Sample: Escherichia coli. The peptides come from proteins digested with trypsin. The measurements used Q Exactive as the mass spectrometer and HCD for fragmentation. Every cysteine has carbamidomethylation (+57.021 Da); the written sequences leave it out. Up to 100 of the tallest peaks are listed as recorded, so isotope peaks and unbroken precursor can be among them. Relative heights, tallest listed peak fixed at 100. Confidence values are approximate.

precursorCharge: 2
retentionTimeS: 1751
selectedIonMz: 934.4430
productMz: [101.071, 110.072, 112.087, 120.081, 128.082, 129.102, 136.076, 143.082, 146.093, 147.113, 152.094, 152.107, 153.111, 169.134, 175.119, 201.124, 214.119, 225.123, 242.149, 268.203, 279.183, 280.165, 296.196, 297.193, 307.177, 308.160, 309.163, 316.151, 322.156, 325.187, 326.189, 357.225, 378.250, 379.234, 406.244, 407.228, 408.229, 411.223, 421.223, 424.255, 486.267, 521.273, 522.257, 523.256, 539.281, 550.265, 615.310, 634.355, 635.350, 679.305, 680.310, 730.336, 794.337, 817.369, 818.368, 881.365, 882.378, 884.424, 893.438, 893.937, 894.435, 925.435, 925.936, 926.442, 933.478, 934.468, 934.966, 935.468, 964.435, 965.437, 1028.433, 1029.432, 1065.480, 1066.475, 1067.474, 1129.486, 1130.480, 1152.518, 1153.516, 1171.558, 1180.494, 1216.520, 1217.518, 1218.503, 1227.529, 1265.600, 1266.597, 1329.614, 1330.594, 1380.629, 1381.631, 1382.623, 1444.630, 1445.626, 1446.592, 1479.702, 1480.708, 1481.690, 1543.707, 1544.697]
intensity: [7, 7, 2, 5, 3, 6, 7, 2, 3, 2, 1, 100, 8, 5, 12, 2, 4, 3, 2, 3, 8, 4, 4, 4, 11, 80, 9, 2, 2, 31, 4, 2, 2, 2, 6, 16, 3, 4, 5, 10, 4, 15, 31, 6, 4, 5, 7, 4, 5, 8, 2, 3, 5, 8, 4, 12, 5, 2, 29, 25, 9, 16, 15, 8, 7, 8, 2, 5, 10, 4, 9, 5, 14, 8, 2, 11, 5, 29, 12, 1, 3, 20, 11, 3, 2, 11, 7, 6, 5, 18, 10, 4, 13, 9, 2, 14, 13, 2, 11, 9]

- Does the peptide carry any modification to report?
  Yes, the peptide has crotonylation on K2 and oxidation on M14.

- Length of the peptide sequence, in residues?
  It contains 15 residues.

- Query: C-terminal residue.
  That is arginine (R).

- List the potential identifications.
  QK(cr)VDLSTFSDEEVM(ox)R
Estimated confidence: secure, 99%

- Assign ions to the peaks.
  101.071 a1
112.087 Imm-R-17
120.081 Imm-F
175.119 y1
201.124 LS internal
268.203 K(cr)V-28 internal
296.196 K(cr)V internal
297.193 a2
307.177 b2-18
308.160 b2-17
309.163 b2-17 isotope
316.151 DLS internal
322.156 y2
325.187 b2
326.189 b2 isotope
357.225 y3-64
406.244 b3-18
407.228 b3-17
408.229 b3-17 isotope
411.223 K(cr)VD internal
421.223 y3
424.255 b3
486.267 y4-64
521.273 b4-18
522.257 b4-17
523.256 b4-17 isotope
539.281 b4
550.265 y4
615.310 y5-64
634.355 b5-18
635.350 b5-17
679.305 y5
680.310 y5 isotope
730.336 y6-64
794.337 y6
817.369 y7-64
818.368 y7-64 isotope
881.365 y7
925.435 precursor-18^2+
925.936 precursor-18^2+ isotope
926.442 precursor-18^2+ 2nd isotope
964.435 y8-64
965.437 y8-64 isotope
1028.433 y8
1029.432 y8 isotope
1065.480 y9-64
1066.475 y9-64 isotope
1067.474 y9-64 2nd isotope
1129.486 y9
1130.480 y9 isotope
1152.518 y10-64
1153.516 y10-64 isotope
1171.558 b10-18
1216.520 y10
1217.518 y10 isotope
1265.600 y11-64
1266.597 y11-64 isotope
1329.614 y11
1380.629 y12-64
1381.631 y12-64 isotope
1382.623 y12-64 2nd isotope
1444.630 y12
1445.626 y12 isotope
1479.702 y13-64
1480.708 y13-64 isotope
1543.707 y13
1544.697 y13 isotope

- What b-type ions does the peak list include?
  b2, b3 and b4.

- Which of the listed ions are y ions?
  y1, y2, y3, y4, y5, y6, y7, y8, y9, y10, y11, y12 and y13.